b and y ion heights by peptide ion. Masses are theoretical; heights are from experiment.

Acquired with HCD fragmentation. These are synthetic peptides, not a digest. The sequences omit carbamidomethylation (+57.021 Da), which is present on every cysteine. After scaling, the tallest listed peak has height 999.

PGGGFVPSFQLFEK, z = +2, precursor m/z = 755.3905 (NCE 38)
<peaks>
147.113: 140 y1
155.081: 240 b2
212.103: 330 b3
269.124: 599 b4
276.155: 80 y2
416.193: 999 b5
423.224: 230 y3
498.263: 20 y8^2
515.261: 250 b6
536.308: 250 y4
612.314: 10 b7
664.366: 90 y5
699.346: 20 b8
811.435: 80 y6
846.414: 20 b9
898.467: 80 y7
974.473: 30 b10
995.520: 679 y8
1094.588: 90 y9
1241.656: 10 y10
1355.699: 20 y12
1412.721: 30 y13
</peaks>

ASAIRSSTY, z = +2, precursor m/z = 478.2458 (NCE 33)
<peaks>
159.076: 340 b2
182.081: 779 y1
230.114: 30 b3
283.129: 200 y2
387.709: 50 b8^2
499.299: 80 b5
586.331: 40 b6
613.294: 370 y5
673.363: 180 b7
726.378: 519 y6
774.410: 270 b8
797.415: 999 y7
884.447: 430 y8
</peaks>

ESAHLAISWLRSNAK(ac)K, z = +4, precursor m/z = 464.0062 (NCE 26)
<peaks>
147.113: 70 y1
317.218: 30 y2
348.870: 10 y8^3
373.219: 50 y6^2
377.880: 30 y9^3
429.761: 360 y7^2
522.635: 10 y13^3
522.801: 450 y8^2
546.314: 30 y14^3
566.317: 999 y9^2
575.325: 60 y15^3
589.330: 10 y5
609.299: 30 b6
622.859: 150 y10^2
658.378: 40 y11^2
714.920: 30 y12^2
</peaks>

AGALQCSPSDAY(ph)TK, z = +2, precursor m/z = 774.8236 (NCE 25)
<peaks>
129.066: 20 b2
147.113: 60 y1
200.103: 330 b3
248.160: 170 y2
313.187: 400 b4
431.173: 60 y7^2
441.246: 330 b5
491.190: 210 y3
562.227: 190 y4
601.276: 200 b6
618.734: 380 y10^2
675.276: 380 y11^2
677.254: 90 y5
688.308: 180 b7
710.794: 120 y12^2
739.305: 60 y13^2
764.286: 120 y6
861.339: 999 y7
872.393: 20 b9
948.371: 819 y8
987.420: 70 b10
1058.457: 70 b11
1108.402: 809 y9
1236.460: 100 y10
1301.487: 70 b12
1349.544: 20 y11
</peaks>

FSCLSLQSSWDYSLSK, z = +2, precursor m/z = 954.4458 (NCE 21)
<peaks>
147.113: 67 y1
234.145: 266 y2
347.229: 133 y3
395.138: 400 b3
434.261: 266 y4
508.222: 333 b4
595.254: 200 b5
597.324: 200 y5
708.339: 200 b6
712.351: 200 y6
836.397: 333 b7
837.396: 466 y14^2
898.430: 266 y7
923.429: 200 b8
985.463: 466 y8
1072.495: 999 y9
1200.553: 599 y10
1313.637: 266 y11
1400.669: 466 y12
</peaks>